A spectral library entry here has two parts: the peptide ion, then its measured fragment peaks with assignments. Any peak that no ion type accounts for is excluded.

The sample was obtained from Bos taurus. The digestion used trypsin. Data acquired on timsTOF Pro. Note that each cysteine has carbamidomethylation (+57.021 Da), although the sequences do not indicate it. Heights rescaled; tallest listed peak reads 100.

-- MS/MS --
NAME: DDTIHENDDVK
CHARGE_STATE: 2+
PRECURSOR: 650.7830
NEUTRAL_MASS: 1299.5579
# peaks
231.063 2 [b(2)+]
246.184 3 [y(2)+]
304.117 2 [a(3)+]
332.109 7 [b(3)+]
361.208 1 [y(3)+]
419.687 2 [y(7)-H2O++]
427.177 5 [b(4)-H2O+]
474.148 1 [internal-ENDD]
485.233 2 [y(8)++]
535.765 2 [y(9)++]
582.244 10 [b(5)+]
584.258 2 [y(10)-H2O++]
584.756 2 [y(10)-NH3++]
590.271 7 [y(5)+]
593.266 4 [y(10)++]
641.784 3 [parent-H2O++]
642.275 3 [parent-NH3++]
701.300 7 [y(6)-H2O+]
711.292 7 [b(6)+]
719.319 13 [y(6)+]
838.366 1 [y(7)-H2O+]
856.374 63 [y(7)+]
940.367 7 [b(8)+]
969.459 5 [y(8)+]
1037.385 2 [b(9)-H2O+]
1038.347 2 [b(9)-NH3+]
1055.389 33 [b(9)+]
1300.560 100 [parent+]
Confidence in the match: very high

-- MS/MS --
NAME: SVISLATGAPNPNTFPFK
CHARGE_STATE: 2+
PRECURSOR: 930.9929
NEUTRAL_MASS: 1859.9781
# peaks
300.187 21 [b(3)+]
369.210 15 [b(4)-H2O+]
387.219 20 [b(4)+]
391.234 31 [y(3)+]
531.269 27 [y(9)++]
538.300 35 [y(4)+]
571.338 18 [b(6)+]
672.385 28 [b(7)+]
711.393 23 [b(8)-H2O+]
729.414 22 [b(8)+]
782.442 26 [b(9)-H2O+]
800.446 71 [b(9)+]
922.489 19 [parent-NH3++]
1061.538 100 [y(9)+]
1132.577 39 [y(10)+]
1189.588 39 [y(11)+]
1190.599 46 [y(11)+ 13C]
1290.658 30 [y(12)+]
1361.674 30 [y(13)+]
Confidence in the match: very high

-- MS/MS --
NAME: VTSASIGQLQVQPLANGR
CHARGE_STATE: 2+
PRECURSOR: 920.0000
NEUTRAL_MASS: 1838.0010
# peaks
412.250 15 [internal-IGQL]
417.219 30 [y(4)+]
446.224 17 [b(5)+]
627.351 100 [y(6)+]
727.357 14 [b(8)-NH3+]
738.383 34 [y(7)-NH3+]
740.909 23 [y(14)++]
744.381 79 [b(8)+]
755.409 58 [y(7)+]
854.476 67 [y(8)+]
857.468 43 [b(9)+]
982.535 62 [y(9)+]
1066.578 23 [b(11)-H2O+]
1084.590 25 [b(11)+]
1095.629 26 [y(10)+]
1212.648 33 [b(12)+]
1280.707 61 [y(12)+]
Confidence in the match: very high

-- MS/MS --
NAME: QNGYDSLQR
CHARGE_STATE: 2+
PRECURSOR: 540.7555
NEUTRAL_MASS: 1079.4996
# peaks
226.082 15 [b(2)-NH3+]
286.151 6 [y(2)-NH3+]
303.173 9 [y(2)+]
416.257 15 [y(3)+]
503.288 34 [y(4)+]
531.746 45 [parent-H2O++]
560.210 6 [b(5)-H2O+]
561.189 11 [b(5)-NH3+]
600.309 17 [y(5)-H2O+]
618.319 100 [y(5)+]
781.385 27 [y(6)+]
838.400 77 [y(7)+]
952.444 6 [y(8)+]
Confidence in the match: very high

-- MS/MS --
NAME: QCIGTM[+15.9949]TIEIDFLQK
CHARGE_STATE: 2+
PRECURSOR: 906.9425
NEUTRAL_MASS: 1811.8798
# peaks
261.103 9 [a(2)+]
289.098 17 [b(2)+]
388.253 13 [y(3)+]
442.172 12 [b(4)-NH3+]
535.321 20 [y(4)+]
650.344 11 [y(5)+]
669.341 9 [y(11)-NH3++]
690.250 20 [b(6)-NH3+]
763.425 27 [y(6)+]
833.906 8 [y(14)-H2O++]
875.439 18 [y(7)-NH3+]
892.472 18 [y(7)+]
1005.551 7 [y(8)+]
1261.532 10 [b(11)-NH3+]
1524.796 9 [y(13)+]
1812.879 100 [parent+]
Confidence in the match: very high

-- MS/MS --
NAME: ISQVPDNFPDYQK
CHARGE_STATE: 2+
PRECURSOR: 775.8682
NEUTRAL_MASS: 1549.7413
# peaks
257.160 4 [y(2)-H2O+]
311.165 16 [b(3)-H2O+]
329.179 41 [b(3)+]
400.255 3 [a(4)+]
428.247 26 [b(4)+]
562.252 4 [y(9)++]
611.792 4 [y(10)++]
650.314 19 [y(5)+]
666.808 4 [y(11)-H2O++]
719.324 5 [y(12)++]
797.388 4 [y(6)+]
1026.454 4 [y(8)+]
1123.500 100 [y(9)+]
1205.561 4 [y(10)-NH3+]
1222.571 6 [y(10)+]
1259.581 3 [b(11)-NH3+]
Confidence in the match: high